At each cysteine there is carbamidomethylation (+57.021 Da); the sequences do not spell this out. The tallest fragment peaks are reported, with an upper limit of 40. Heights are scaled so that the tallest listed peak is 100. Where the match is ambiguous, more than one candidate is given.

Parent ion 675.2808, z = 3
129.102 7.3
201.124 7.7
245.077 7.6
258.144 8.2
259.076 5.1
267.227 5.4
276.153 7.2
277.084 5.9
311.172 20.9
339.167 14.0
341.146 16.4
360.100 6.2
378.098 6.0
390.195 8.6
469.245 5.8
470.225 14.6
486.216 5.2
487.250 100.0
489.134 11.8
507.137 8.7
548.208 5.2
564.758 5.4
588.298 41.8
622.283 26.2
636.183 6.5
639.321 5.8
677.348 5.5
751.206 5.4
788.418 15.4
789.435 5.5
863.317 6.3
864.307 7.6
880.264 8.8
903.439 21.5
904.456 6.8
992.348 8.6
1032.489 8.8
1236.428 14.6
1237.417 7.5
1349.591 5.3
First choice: EAGVEM[Oxidation]DDEEDLSTPNEK
Match confidence: 99%
PTMs: oxidation on M6 | Calculated mass: 2022.8212 Da | Bonds covered: 9 of 17 | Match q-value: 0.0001 | Species: Rattus norvegicus | Measured neutral mass: 2022.821 Da
Peak identities: {"276.153": "y2", "390.195": "y3", "487.250": "y4", "588.298": "y5", "788.418": "y7", "903.439": "y8", "1032.489": "y9", "486.216": "b5", "863.317": "b8", "992.348": "b9", "1236.428": "b11", "129.102": "y1-H2O", "258.144": "y2-H2O", "469.245": "y4-H2O", "470.225": "y4-NH3", "339.167": "b4-H2O", "201.124": "internal-LS", "245.077": "internal-DE", "259.076": "internal-EM[Oxidation]-H2O", "277.084": "internal-EM[Oxidation]", "341.146": "internal-PNE", "360.100": "internal-DDE", "378.098": "internal-M[Oxidation]DD", "507.137": "internal-EM[Oxidation]DD"}

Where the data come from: The sample derives from Rattus norvegicus. Digestion: trypsin. Spectra from Orbitrap Exploris 480, fragmentation method HCD.